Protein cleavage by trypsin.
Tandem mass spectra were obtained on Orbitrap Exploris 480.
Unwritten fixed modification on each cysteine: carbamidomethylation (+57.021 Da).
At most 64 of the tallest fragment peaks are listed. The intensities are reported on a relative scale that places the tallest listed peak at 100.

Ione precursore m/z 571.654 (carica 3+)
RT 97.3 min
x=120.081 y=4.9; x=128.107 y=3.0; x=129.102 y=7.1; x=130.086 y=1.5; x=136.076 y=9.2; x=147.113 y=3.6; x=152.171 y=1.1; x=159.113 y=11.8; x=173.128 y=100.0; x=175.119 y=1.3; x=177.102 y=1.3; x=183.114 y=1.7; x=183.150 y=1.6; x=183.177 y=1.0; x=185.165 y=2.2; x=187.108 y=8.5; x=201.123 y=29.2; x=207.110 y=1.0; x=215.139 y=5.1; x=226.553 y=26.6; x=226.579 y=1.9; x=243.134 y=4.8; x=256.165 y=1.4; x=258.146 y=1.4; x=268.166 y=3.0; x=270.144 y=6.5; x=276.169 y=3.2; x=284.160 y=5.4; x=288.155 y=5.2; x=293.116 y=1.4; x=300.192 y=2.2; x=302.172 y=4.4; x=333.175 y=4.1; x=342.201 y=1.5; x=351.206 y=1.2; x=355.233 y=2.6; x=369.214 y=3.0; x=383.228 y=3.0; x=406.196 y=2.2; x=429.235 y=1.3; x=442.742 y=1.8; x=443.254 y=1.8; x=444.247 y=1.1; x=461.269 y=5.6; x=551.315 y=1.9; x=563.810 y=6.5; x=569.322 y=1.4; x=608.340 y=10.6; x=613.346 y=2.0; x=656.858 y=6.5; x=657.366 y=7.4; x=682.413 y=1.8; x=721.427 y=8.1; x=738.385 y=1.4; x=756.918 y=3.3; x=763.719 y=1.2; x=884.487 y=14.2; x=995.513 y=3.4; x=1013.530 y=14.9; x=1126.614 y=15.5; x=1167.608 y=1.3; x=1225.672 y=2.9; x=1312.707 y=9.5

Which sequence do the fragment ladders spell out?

At charge 3+, a precursor m/z of 571.654 gives a neutral mass of 1711.940 Da.

y ions read from the C-terminal end; the starting point is water plus a proton (19.018):
y1 147.113: +128.095 = K
y ion 333.175: +186.062 = a gap, perhaps W, or A + D, or E + G
y ion 461.269: +128.094 = K
y ion 608.340: +147.071 = F
y ion 721.427: +113.087 = L/I
y ion 884.487: +163.060 = Y
y ion 1013.530: +129.043 = E
y ion 1126.614: +113.084 = L/I
y ion 1225.672: +99.058 = V
y ion 1312.707: +87.035 = S
From the final y ion to the full peptide (MH+): 400.24 = a gap, not read here

b series, read from the N-terminus, starting from a proton (1.007):
b2 201.123: +200.116 = a gap, perhaps L/I + S, or T + V
b3 302.172: +101.049 = T

Across the two ladders, b 302.172 to the complement of y 1312.707: 99.08 = V

Reading, N- to C-terminus: [200.116]TVSVLEYLFK[186.062]K (unresolved stretches are given as masses). I and L are not distinguished.

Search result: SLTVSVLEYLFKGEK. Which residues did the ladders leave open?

200.116: SL, 200.116 by calculation
186.062: GE, 186.064 by calculation
Calculated mass 1711.940 Da; observed 1711.940 Da.

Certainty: very high
Peak annotations: 120.081 is F immonium | 129.102 is y1-H2O+ | 130.086 is y1-NH3+ | 136.076 is Y immonium | 147.113 is y1+ | 159.113 is VS-CO internal | 173.128 is a2+ | 183.114 is b2-H2O+ | 187.108 is VS internal | 201.123 is b2+ | 215.139 is LT internal | 243.134 is LE internal | 258.146 is y2-H2O+ | 270.144 is TVS-H2O internal | 276.169 is FK internal | 284.160 is b3-H2O+ | 288.155 is TVS internal | 300.192 is SVL internal | 302.172 is b3+ | 333.175 is y3+ | 342.201 is VLE internal | 383.228 is b4-H2O+ | 406.196 is LEY internal | 429.235 is SVLE internal | 442.742 is y7++ | 443.254 is y4-H2O+ | 444.247 is y4-NH3+ | 461.269 is y4+ | 563.810 is y9++ | 569.322 is b6-H2O+ | 608.340 is y5+ | 613.346 is y10++ | 656.858 is y11++ | 682.413 is b7-H2O+ | 721.427 is y6+ | 756.918 is y13++ | 884.487 is y7+ | 995.513 is y8-H2O+ | 1013.530 is y8+ | 1126.614 is y9+ | 1225.672 is y10+ | 1312.707 is y11+